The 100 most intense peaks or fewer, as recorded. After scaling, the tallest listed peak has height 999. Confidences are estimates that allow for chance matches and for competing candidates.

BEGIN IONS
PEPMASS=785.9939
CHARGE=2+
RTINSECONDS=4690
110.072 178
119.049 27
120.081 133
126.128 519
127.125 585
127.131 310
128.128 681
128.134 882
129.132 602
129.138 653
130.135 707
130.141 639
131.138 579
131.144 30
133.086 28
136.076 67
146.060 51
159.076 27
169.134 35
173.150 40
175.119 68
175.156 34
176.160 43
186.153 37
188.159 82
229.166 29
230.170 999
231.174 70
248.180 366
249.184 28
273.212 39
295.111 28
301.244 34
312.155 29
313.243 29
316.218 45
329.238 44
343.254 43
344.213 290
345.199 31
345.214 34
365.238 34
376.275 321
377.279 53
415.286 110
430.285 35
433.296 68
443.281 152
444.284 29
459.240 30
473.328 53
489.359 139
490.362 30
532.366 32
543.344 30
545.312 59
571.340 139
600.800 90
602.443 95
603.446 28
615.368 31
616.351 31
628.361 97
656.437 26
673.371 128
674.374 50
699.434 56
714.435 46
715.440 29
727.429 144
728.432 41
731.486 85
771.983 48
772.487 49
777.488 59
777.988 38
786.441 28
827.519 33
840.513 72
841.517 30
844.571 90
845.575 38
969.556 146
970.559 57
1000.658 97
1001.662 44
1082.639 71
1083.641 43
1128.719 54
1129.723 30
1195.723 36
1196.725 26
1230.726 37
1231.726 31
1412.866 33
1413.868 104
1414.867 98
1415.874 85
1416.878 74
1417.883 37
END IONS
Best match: [TMT6plex]-NVQGVIEILK[TMT6plex] (very strong, 99%)
Formula: C66[13C]8H129N15[15N]2O19 | Calculated monoisotopic mass: 1569.9860 Da | Precursor error: -8.1 ppm | Share of listed intensity explained: 77% | Bond coverage: 9 of 9 | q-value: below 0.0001 | Protein: Leucine-rich PPR motif-containing protein, mitochondrial (LRPPRC, F6YN63) | Protein's organism: Equus caballus | Neutral mass: 1569.973 Da
Annotated peaks:
376.275 → y1
489.359 → y2
602.443 → y3
731.486 → y4
844.571 → y5
1000.658 → y7
1128.719 → y8
344.213 → b1
443.281 → b2
571.340 → b3
628.361 → b4
727.429 → b5
840.513 → b6
969.556 → b7
1082.639 → b8
1195.723 → b9
316.218 → a1
415.286 → a2
543.344 → a3
699.434 → a5
777.488 → prec-NH3++
230.170 → intact tag
126.128 → tag reporter
127.125 → tag reporter
127.131 → tag reporter
128.128 → tag reporter
128.134 → tag reporter
129.132 → tag reporter
129.138 → tag reporter
130.135 → tag reporter
130.141 → tag reporter
131.138 → tag reporter
131.144 → tag reporter
231.174 → intact tag isotope
345.214 → b1 isotope
377.279 → y1 isotope
444.284 → b2 isotope
490.362 → y2 isotope
603.446 → y3 isotope
728.432 → b5 isotope
777.988 → prec-NH3++ isotope
841.517 → b6 isotope
845.575 → y5 isotope
970.559 → b7 isotope
1001.662 → y7 isotope
1083.641 → b8 isotope
1129.723 → y8 isotope
1196.725 → b9 isotope

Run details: Derived from Equus caballus. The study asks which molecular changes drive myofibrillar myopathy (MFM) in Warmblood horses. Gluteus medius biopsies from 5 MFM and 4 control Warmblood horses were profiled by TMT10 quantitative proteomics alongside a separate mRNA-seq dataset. The protein sample was treated with trypsin for digestion. Spectrometer: Q Exactive HF.